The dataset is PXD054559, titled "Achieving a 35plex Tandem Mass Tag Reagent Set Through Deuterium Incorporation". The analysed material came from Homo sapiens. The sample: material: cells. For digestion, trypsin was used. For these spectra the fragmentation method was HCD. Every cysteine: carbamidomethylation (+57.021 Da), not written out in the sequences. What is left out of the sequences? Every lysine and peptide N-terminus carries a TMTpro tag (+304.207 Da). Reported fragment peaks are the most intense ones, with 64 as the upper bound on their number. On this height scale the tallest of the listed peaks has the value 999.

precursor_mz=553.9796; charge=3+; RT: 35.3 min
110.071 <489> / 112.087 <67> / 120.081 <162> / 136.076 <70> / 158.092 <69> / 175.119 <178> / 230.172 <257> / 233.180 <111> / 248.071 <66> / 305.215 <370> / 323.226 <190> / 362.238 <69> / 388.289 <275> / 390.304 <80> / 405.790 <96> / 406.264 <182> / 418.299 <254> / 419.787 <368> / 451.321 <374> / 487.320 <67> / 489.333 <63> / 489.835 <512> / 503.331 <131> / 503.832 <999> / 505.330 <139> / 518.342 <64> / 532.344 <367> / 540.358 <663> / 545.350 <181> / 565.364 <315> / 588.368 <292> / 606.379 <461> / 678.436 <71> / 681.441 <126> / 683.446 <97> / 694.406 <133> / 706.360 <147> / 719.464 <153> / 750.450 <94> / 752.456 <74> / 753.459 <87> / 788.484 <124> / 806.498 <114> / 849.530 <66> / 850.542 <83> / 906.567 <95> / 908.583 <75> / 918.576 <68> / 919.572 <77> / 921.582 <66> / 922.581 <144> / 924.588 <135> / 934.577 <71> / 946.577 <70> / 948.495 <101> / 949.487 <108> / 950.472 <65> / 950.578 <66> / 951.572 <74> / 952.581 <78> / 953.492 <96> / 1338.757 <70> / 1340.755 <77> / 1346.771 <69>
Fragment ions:
  305.215 tag ion
  390.304 a(1)
  418.299 b(1)
  451.321 y(1)
  487.320 b(2)-H2O
  505.330 b(2)
  565.364 y(2)
  588.368 b(3)-H2O
  606.379 b(3)
  694.406 y(3)
  719.464 b(4)
  788.484 b(5)-H2O
  806.498 b(5)
Call: ISTLSCENK
Assignment confidence: 99%
Modifications: only the fixed ones
Precursor error: +0.7 ppm
Explained intensity: 26%
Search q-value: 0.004
Taxon: Homo sapiens
Precursor neutral mass: 1658.917 Da